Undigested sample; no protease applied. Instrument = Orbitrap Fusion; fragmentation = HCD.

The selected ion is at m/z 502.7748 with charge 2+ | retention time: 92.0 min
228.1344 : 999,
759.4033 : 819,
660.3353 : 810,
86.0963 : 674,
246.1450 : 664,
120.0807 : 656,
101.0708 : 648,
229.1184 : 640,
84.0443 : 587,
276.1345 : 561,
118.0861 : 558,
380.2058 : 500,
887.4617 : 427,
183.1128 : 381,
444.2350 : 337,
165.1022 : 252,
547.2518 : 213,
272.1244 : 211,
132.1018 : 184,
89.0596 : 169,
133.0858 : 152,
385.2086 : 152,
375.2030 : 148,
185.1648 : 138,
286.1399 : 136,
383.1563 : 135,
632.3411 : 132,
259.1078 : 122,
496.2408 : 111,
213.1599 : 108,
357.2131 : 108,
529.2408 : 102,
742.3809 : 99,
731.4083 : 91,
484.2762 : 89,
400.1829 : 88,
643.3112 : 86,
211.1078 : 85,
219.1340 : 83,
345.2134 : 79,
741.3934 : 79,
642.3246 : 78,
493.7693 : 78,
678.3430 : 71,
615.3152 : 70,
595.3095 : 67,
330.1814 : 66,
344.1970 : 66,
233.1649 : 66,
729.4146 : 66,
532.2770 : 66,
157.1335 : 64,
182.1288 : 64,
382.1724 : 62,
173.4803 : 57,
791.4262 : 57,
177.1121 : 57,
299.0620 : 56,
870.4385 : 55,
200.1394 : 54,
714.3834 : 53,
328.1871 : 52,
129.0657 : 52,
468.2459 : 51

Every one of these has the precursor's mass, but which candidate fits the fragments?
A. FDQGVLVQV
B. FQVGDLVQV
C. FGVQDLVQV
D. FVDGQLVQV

Best fit: B
Matched b and y ions per candidate: 7 for A, 10 for B, 7 for C and 7 for D.

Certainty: 0.99
Interpreted peaks: 118.0861 -> y1 +V, 246.1450 -> y2 +Q, 345.2134 -> y3 +V, 729.4146 -> y7, 276.1345 -> b2 +FQ, 375.2030 -> b3 +V, 547.2518 -> b5 +GD, 660.3353 -> b6 +L, 759.4033 -> b7 +V, 887.4617 -> b8 +Q, 228.1344 -> y2-H2O, 229.1184 -> y2-NH3, 328.1871 -> y3-NH3, 259.1078 -> b2-NH3, 529.2408 -> b5-H2O, 642.3246 -> b6-H2O, 643.3112 -> b6-NH3, 741.3934 -> b7-H2O, 742.3809 -> b7-NH3, 870.4385 -> b8-NH3, 632.3411 -> a6, 731.4083 -> a7, 493.7693 -> precursor-H2O^2+, 185.1648 -> int(LV-CO), 213.1599 -> int(LV), 272.1244 -> int(VGD), 286.1399 -> int(GDL), 385.2086 -> int(VGDL), 400.1829 -> int(QVGD), 84.0443 -> Q-NH3 immonium, 86.0963 -> L/I immonium, 101.0708 -> Q immonium, 120.0807 -> F immonium